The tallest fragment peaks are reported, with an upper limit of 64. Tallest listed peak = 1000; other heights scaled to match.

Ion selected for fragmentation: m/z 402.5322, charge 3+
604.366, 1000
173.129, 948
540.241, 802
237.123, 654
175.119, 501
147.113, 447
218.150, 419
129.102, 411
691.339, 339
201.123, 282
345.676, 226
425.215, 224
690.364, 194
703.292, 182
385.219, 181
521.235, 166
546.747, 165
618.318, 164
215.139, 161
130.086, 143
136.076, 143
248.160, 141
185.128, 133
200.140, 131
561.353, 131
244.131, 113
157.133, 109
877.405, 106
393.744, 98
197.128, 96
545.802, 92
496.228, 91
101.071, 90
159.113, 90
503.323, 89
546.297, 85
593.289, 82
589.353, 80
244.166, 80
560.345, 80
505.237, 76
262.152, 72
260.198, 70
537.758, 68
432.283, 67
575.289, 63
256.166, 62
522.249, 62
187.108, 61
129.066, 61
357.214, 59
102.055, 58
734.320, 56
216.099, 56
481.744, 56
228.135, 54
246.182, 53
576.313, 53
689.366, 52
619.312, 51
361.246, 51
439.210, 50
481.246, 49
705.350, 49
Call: ITNGDKDWEK
Estimated probability: 90%
Chemical formula: C52H80N14O19 | Calculated monoisotopic mass: 1204.5724 Da | Precursor mass error: +1.9 ppm | Explained intensity: 18% | From protein: Nicotinamide mononucleotide adenylyltransferase (Celly_2735, F0RAI9) | Organism: Cellulophaga lytica | Residues the ladder does not order: G4-D5, K6-E9
Assignments:
m/z 102.055: imm(E)
m/z 129.102: y1-H2O
m/z 130.086: y1-NH3
m/z 147.113: y1
m/z 197.128: b2-H2O
m/z 215.139: b2
m/z 439.210: y7++
m/z 496.228: y8++
m/z 521.235: b9-H2O++
m/z 546.747: y9++
m/z 705.350: y5
m/z 877.405: y7

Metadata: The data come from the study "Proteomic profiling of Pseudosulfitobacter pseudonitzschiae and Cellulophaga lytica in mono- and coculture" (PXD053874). The study covers Cellulophaga lytica and Pseudosulfitobacter pseudonitzschiae. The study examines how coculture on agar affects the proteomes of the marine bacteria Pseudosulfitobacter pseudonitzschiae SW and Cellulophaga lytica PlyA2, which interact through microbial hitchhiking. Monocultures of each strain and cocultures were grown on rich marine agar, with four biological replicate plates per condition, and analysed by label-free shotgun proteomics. Sample details: material: cells from agar colonies; medium: RMAR agar (1.2% agar). The peptides result from digestion with trypsin. Data were collected with HCD fragmentation on Orbitrap Exploris 480.